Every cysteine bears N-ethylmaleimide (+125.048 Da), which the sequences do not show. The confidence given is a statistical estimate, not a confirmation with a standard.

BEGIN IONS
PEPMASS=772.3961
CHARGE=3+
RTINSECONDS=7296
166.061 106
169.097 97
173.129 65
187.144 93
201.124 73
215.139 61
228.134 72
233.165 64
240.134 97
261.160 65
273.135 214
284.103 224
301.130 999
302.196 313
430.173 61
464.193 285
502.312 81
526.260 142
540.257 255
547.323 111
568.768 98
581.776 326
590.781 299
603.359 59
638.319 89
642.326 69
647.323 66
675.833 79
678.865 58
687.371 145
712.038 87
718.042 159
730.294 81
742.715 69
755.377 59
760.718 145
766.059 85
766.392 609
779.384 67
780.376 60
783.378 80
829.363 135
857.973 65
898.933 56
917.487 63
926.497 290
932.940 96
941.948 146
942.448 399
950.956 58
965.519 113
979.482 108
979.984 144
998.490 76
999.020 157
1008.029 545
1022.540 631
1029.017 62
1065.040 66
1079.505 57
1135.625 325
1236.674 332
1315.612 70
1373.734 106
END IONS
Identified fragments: y2 +FK[Label:13C(6)15N(2)] at 302.20; y4 +SI at 502.31; y5 +T at 603.36; y8 +NTF at 965.52; y9 +G at 1022.54; y10 +I at 1135.63; y11 +T at 1236.67; y12 +H at 1373.73; y12^2 at 687.37; y15^2 +EVL at 857.97; y16^2 +H at 926.50; y17^2 +Y at 1008.03; y18^3 +H at 718.04; b2 +YH at 301.13; b3 +Y at 464.19; b5 +HE at 730.29; b6 +V at 829.36; b7 +L at 942.45; b8 +H at 1079.51; b8^2 at 540.26; b9^2 +T at 590.78; b10^2 +I at 647.32; b11^2 +G at 675.83; b13^2 +NT at 783.38; b16^2 +FTS at 950.96; y16-H2O^2 at 917.49; y17-H2O^2 at 999.02; b9-H2O^2 at 581.78; b10-H2O^2 at 638.32; b16-H2O^2 at 941.95; b17-H2O^2 at 998.49; a2 at 273.14; p-H2O^3 at 766.39; int. SI-CO at 173.13; int. TI-CO at 187.14; int. SI at 201.12; int. TI at 215.14; int. IF-CO at 233.17; int. IF at 261.16; int. YHE at 430.17
Peptide call: YHYHEVLHTIGNTFTSIFK[Label:13C(6)15N(2)] [near certain, 99%]
Molecular formula: C103[13C]6H155N25[15N]2O29
Mass error: +1.7 ppm
Explained intensity: 78%
Bond coverage: 16 of 18
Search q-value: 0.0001
Protein: Aspartate--tRNA ligase, cytoplasmic (AspRS, Q9XYM1)
Protein positions: 327-345
Protein's organism: Drosophila melanogaster
Observed mass: 2314.166 Da
Order taken from the database: N12-T13, F18-K19

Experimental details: The origin of the sample is Drosophila melanogaster. Sample conditions: strain: S2R+; material: cells; silac mix: Hakai knockdown (heavy) vs lacZ control knockdown (light), forward. Digestion protease: trypsin. How were the spectra acquired? On Q Exactive Plus, using HCD.